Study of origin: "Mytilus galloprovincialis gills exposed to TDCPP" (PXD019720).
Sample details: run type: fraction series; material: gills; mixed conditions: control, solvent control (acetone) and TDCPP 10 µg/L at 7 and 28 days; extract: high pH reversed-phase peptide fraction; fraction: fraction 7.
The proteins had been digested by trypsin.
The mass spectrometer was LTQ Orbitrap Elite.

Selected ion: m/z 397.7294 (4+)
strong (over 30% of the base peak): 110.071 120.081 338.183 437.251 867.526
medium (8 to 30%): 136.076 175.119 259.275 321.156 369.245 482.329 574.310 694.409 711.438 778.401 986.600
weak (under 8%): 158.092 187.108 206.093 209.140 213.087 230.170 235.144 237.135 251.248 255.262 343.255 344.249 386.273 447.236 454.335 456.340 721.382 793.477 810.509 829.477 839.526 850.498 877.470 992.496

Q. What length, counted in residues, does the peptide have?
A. Its length is 11 residues.

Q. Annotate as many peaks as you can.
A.
- 175.119: y1
- 338.183: y2
- 437.251: y3
- 574.310: y4
- 721.382: y5
- 778.401: y6
- 877.470: y7
- 992.496: y8
- 386.273: b1
- 711.438: b4
- 810.509: b5
- 867.526: b6
- 158.092: y1-17
- 321.156: y2-17
- 482.329: b2-17
- 694.409: b4-17
- 793.477: b5-17
- 850.498: b6-17
- 839.526: a6
- 209.140: int HV-28
- 213.087: int PD
- 237.135: int HV
- 110.071: imm. H
- 120.081: imm. F
- 136.076: imm. Y
- 230.170: intact tag

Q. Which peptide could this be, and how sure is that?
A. (tmt)-RIPDVGFHVYR
How sure: secure, 99%

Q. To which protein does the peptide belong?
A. Bifunctional polynucleotide phosphatase/kinase (MGAL_10B068040, A0A8B6GZQ1), residues 362 to 372.

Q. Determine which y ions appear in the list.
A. y1, y2, y3, y4, y5, y6, y7 and y8.